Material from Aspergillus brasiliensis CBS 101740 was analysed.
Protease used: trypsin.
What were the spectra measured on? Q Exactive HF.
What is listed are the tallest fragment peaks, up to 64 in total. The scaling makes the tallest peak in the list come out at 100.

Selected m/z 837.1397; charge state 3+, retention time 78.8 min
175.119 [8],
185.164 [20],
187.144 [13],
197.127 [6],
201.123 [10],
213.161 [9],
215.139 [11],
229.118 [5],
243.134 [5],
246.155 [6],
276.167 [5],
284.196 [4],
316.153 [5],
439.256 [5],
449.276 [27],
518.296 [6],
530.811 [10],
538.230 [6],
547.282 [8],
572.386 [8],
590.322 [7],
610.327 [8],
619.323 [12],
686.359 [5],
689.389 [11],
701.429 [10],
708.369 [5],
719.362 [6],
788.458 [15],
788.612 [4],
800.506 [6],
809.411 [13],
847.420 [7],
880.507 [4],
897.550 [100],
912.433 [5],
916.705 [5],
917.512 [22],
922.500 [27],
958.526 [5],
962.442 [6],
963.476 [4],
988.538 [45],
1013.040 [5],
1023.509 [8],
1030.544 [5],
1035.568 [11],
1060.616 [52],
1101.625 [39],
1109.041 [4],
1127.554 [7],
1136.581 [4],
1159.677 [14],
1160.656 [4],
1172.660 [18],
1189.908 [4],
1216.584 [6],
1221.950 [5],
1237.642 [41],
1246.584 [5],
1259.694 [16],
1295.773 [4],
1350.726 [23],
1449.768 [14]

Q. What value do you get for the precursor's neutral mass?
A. The value is 2508.397 Da, the product of (m/z − 1.00728) and 3.

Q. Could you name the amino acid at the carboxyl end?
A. Arginine [R].

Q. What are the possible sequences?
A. TLTAVHDAILSDLVYPVEIVGKR (0.99)

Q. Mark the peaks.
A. {"175.119": "y1", "572.386": "y5", "701.429": "y6", "800.506": "y7", "897.550": "y8", "449.276": "y8^2", "1060.616": "y9", "530.811": "y9^2", "1159.677": "y10", "215.139": "b2", "809.411": "b8", "922.500": "b9", "518.296": "b10^2", "1237.642": "b12", "619.323": "b12^2", "1350.726": "b13", "197.127": "b2-H2O", "610.327": "b12-H2O^2", "187.144": "a2", "185.164": "internal LV-CO", "201.123": "internal LS", "213.161": "internal LV", "229.118": "internal DL", "243.134": "internal EI", "439.256": "internal PVEI"}
Likely interfering peptide: VSGGNSALAEVVNSLTR, charge 2, m/z 837.45; its peaks: y2 276.167, y5 590.322, y6 689.389, y7 788.458, y9 988.538, y10 1101.625, y11 1172.660, y12 1259.694